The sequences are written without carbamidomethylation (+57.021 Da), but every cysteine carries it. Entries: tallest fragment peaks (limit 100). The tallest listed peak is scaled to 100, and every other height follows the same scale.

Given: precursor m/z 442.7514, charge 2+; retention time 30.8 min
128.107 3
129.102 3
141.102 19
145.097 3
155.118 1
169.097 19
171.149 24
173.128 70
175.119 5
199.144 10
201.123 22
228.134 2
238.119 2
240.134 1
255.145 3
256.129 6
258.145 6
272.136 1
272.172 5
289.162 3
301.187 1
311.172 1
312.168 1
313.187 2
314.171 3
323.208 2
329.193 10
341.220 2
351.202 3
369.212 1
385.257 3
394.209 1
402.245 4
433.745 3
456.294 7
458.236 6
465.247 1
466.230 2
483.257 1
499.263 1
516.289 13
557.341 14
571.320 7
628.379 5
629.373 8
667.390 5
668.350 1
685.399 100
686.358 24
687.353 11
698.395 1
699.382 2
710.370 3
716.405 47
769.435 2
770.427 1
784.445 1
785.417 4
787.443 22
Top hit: PASLNLNR
Confidence: very strong
Chemical formula: C37H65N13O12; Calculated monoisotopic mass: 883.4876 Da; Error: +0.8 ppm; Share of listed intensity explained: 32%; Cleavages seen: 7 of 7; Taxon: Homo sapiens; Measured neutral mass: 883.488 Da; Order taken from the database: none
Assignments: 175.12 -> y1 +R, 289.16 -> y2 +N, 402.25 -> y3 +L, 516.29 -> y4 +N, 629.37 -> y5 +L, 716.41 -> y6 +S, 787.44 -> y7 +A, 169.10 -> b2 +PA, 256.13 -> b3 +S, 369.21 -> b4 +L, 483.26 -> b5 +N, 272.14 -> y2-NH3, 499.26 -> y4-NH3, 698.40 -> y6-H2O, 699.38 -> y6-NH3, 769.44 -> y7-H2O, 238.12 -> b3-H2O, 351.20 -> b4-H2O, 465.25 -> b5-H2O, 466.23 -> b5-NH3, 141.10 -> a2, 228.13 -> a3, 341.22 -> a4, 433.75 -> p-H2O++

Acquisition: The sample was sourced from Homo sapiens. Proteolysis was carried out with trypsin. For these spectra the fragmentation method was HCD.